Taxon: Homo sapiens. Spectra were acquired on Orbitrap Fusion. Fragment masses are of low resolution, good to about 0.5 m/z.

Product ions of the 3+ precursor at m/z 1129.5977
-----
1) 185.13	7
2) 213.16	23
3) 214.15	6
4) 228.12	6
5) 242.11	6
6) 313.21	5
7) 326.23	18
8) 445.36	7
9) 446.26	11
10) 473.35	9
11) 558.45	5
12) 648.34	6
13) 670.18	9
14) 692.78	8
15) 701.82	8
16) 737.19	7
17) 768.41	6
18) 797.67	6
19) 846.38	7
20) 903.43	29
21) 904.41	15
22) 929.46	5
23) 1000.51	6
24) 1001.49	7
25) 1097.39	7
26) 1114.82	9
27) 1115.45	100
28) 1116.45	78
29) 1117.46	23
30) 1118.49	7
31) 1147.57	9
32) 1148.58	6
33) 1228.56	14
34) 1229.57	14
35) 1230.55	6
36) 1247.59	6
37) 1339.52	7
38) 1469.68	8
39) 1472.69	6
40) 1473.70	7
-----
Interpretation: unassigned
Neutral mass: 3385.771 Da